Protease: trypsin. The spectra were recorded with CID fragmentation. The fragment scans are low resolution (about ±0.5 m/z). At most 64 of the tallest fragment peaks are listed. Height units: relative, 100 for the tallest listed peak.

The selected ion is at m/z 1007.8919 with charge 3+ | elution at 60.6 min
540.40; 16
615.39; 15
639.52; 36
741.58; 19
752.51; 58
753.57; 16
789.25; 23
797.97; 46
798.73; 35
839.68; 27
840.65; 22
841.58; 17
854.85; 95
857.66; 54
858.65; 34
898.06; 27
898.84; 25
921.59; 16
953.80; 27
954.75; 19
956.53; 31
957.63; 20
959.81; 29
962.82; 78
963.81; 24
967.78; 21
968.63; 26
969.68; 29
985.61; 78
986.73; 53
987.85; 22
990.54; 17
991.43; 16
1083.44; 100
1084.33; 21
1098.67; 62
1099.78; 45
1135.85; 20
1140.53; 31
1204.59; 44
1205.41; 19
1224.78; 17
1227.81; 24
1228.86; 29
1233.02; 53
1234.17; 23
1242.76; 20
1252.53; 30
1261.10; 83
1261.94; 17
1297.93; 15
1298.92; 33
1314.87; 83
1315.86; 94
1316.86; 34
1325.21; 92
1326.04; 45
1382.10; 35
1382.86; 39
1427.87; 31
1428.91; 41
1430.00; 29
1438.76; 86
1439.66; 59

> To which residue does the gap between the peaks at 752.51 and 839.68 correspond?
Spacing 87.17 -> serine (S), residue mass 87.03.

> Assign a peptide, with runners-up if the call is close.
LAGGKLVLSKEGAEQIISEIQNQLQNLK
Confidence: very high, 99%
Not ruled out: nothing close

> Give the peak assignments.
540.40 -> b(6) | 615.39 -> y(5) | 639.52 -> b(7) | 741.58 -> b(15) 2+ | 752.51 -> b(8) | 753.57 -> b(8) isotope | 789.25 -> b(16)-H2O 2+ or y(21)-H2O 3+ | 797.97 -> b(16) 2+ | 839.68 -> b(9) | 854.85 -> b(17) 2+ | 857.66 -> y(7) | 858.65 -> y(7) isotope | 898.06 -> b(18) 2+ | 962.82 -> b(19) 2+ | 967.78 -> b(10) | 968.63 -> y(8)-NH3 | 985.61 -> y(8) | 986.73 -> y(8) isotope | 1083.44 -> b(21) 2+ | 1098.67 -> y(9) | 1099.78 -> y(9) isotope | 1135.85 -> y(20) 2+ or b(12)-H2O | 1140.53 -> b(22) 2+ | 1204.59 -> b(23) 2+ | 1224.78 -> b(13) | 1227.81 -> y(10) | 1261.10 -> b(24) 2+ | 1314.87 -> y(11) | 1325.21 -> b(25) 2+ | 1382.10 -> b(26) 2+ | 1427.87 -> y(12) | 1438.76 -> b(27) 2+

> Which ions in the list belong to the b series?
b6, b7, b8, b9, b10, b13, b15, b16, b17, b18, b19, b21, b22, b23, b24, b25, b26 and b27.

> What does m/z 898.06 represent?
m/z 898.06 corresponds to b(18) 2+, i.e. the first 18 residues (LAGGKLVLSKEGAEQIIS), charge 2+.

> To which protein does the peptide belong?
Transition state regulatory protein AbrB (abrB, P08874), residues 69 to 96.

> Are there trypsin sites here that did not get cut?
Cleavage was missed after K5 and K10, for a total of 2.